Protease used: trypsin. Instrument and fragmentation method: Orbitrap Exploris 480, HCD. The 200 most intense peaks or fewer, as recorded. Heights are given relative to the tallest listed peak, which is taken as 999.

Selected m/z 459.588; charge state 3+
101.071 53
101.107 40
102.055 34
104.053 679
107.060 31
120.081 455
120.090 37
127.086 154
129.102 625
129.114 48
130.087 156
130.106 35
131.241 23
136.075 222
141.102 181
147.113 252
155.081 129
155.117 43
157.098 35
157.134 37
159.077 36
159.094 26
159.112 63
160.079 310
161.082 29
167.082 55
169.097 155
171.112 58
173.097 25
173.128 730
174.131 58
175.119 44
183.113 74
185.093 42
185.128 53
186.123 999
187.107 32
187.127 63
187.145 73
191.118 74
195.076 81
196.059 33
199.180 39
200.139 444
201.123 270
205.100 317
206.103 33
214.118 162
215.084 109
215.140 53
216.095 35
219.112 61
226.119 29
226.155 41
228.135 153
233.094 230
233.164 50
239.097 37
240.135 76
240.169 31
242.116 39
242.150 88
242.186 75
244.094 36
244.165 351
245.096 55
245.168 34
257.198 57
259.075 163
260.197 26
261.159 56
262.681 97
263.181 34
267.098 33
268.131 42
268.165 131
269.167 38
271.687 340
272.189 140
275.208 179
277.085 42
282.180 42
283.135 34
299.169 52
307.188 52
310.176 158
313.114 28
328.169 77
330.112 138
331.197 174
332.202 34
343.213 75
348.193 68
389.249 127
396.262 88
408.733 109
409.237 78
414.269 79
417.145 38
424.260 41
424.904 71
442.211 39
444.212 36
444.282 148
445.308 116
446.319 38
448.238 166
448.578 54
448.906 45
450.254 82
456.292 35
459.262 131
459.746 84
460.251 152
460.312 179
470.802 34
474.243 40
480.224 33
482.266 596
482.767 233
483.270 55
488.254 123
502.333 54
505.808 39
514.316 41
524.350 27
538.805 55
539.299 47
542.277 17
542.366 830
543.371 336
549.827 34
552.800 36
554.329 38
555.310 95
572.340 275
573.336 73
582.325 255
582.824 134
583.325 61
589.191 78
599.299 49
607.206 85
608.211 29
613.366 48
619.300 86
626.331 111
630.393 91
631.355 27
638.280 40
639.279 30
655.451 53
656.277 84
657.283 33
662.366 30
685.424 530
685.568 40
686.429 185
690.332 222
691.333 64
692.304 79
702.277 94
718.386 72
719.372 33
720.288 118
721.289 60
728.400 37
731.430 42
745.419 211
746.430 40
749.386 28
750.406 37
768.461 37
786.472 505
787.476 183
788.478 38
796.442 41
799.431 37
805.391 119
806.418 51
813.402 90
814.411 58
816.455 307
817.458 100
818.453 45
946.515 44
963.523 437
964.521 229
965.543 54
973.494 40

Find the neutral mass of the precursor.
Result 1375.742 Da; calc: (m/z − 1.00728) × 3.

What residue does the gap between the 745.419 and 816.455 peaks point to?
Gap 71.036: alanine (A), residue mass 71.037.

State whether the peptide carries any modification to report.
None to report.

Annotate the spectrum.
147.113  y_1 +K
275.208  y_2 +K
389.249  y_3 +N
502.333  y_4 +L
630.393  y_5 +Q
745.419  y_6 +D
816.455  y_7 +A
408.733  y_7(2+)
963.523  y_8 +F
482.266  y_8(2+)
538.805  y_9(2+) +I
582.325  y_10(2+) +S
214.118  b_2 +NV
129.102  y_1-18
130.087  y_1-17
257.198  y_2-18
613.366  y_5-17
307.188  y_5-17(2+)
728.400  y_6-17
799.431  y_7-17
283.135  b_3-18
186.123  a_2
348.193  internal SIF
101.071  imm Q
101.107  imm K
120.081  imm F
130.106  y_1-18 13C
187.127  a_2 13C
409.237  y_7(2+) 13C
482.767  y_8(2+) 13C
483.270  y_8(2+) 13C2
582.824  y_10(2+) 13C
583.325  y_10(2+) 13C2
817.458  y_7 13C
964.521  y_8 13C

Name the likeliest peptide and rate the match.
1. NVSIFADQLNKK, 99%
Probably co-isolated: MTIQLSPK [z=2] - b_2 233.094, y_2 244.165, y_3 331.197, y_4 444.282, y_5 572.340, y_6 685.424, y_7 786.472